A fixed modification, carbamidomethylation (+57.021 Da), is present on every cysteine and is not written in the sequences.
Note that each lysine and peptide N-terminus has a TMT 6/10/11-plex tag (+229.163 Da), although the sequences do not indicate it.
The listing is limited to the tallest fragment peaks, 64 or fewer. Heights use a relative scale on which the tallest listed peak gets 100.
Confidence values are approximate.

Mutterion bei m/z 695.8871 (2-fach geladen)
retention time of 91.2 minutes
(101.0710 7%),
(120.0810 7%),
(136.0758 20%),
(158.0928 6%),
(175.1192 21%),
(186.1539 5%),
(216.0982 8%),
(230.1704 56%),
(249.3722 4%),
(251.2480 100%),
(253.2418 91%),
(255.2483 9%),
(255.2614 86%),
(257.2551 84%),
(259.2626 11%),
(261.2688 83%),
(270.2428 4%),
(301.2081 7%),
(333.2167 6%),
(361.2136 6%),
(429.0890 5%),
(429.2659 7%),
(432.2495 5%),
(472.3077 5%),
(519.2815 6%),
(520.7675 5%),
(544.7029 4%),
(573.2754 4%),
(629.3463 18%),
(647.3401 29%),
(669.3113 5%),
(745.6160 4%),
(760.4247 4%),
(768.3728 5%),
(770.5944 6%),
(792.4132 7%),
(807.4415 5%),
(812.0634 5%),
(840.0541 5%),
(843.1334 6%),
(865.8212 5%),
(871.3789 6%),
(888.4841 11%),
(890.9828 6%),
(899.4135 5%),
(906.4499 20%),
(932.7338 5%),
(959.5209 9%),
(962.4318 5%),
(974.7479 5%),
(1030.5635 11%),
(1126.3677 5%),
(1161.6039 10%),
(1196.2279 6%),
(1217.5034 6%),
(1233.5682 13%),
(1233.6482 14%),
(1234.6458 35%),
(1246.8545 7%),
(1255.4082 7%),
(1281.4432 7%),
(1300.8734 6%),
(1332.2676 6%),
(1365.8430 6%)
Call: MASQIQSQLR
Probability correct: 90%
Elemental formula: C55[13C]4H104N17[15N]O18S | Mass error: -0.3 ppm | Explained intensity: 18% | Backbone bonds with an ion: 7 of 9 | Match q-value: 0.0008 | Protein: Nesprin-1 (MGAL_10B088968, A0A8B6F2T3) | Position in protein: 3299-3308 | Taxon: Mytilus galloprovincialis | Neutral mass: 1389.760 Da | Stretches of unproven order: S7-L9
Peaks accounted for:
m/z 175.1192: y1+
m/z 959.5209: y8+
m/z 1030.5635: y9+
m/z 361.2136: b1+
m/z 432.2495: b2+
m/z 519.2815: b3+
m/z 647.3401: b4+
m/z 760.4247: b5+
m/z 888.4841: b6+
m/z 158.0928: y1-NH3+
m/z 333.2167: a1+
m/z 101.0710: imm(Q)
m/z 230.1704: whole tag

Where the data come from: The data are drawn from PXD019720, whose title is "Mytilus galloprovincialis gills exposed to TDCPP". The sample was sourced from Mytilus galloprovincialis. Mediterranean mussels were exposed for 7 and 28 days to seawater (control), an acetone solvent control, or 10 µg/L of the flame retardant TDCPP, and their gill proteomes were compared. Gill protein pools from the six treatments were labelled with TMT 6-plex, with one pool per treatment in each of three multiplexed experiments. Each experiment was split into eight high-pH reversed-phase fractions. Experimental condition: run type: fraction series; material: gills; mixed conditions: control, solvent control (acetone) and TDCPP 10 µg/L at 7 and 28 days; extract: high pH reversed-phase peptide fraction; fraction: fraction 6. Proteins were subjected to digestion with trypsin. The instrument used was LTQ Orbitrap Elite.